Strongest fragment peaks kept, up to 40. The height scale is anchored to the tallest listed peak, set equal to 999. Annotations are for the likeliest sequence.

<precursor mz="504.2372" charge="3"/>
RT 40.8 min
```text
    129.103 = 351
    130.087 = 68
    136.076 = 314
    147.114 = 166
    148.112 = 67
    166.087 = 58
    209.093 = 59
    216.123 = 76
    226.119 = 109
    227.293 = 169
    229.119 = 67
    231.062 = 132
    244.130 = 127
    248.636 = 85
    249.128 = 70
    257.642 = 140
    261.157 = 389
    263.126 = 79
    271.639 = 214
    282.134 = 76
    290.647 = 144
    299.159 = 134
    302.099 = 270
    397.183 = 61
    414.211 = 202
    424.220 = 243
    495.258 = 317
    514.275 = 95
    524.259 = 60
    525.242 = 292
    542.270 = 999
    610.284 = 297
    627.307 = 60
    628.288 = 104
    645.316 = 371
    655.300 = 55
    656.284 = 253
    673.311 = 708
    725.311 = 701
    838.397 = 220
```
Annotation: [(129.103, "y1-H2O"), (130.087, "y1-NH3"), (136.076, "imm. Y"), (147.114, "y1"), (229.119, "LD internal"), (231.062, "DD internal"), (244.130, "y2-NH3"), (261.157, "y2"), (263.126, "b4-NH3^2+"), (271.639, "b4^2+"), (302.099, "DDA internal"), (397.183, "b3-NH3"), (414.211, "b3"), (424.220, "y3"), (495.258, "y4"), (514.275, "a4"), (524.259, "b4-H2O"), (525.242, "b4-NH3"), (542.270, "b4"), (610.284, "y5"), (645.316, "a5"), (655.300, "b5-H2O"), (656.284, "b5-NH3"), (673.311, "b5"), (725.311, "y6"), (838.397, "y7")]
Candidate sequences:
#1 QREQMLDDAYNK: 99%
Modified residues: none
Calculated mass: 1509.6882 Da
Bond coverage: 9 of 11
Stretches of unproven order: Q1-E3

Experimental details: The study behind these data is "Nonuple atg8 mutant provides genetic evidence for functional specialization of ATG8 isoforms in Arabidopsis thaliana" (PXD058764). Taxon: Arabidopsis thaliana. Sample details: strain: Col-0; material: seedlings, 7-day-old; extract: streptavidin pull-down of biotinylated proteins, on-bead trypsin digest. Protein cleavage by trypsin. Note that the data were acquired on Orbitrap Exploris 480 with HCD fragmentation.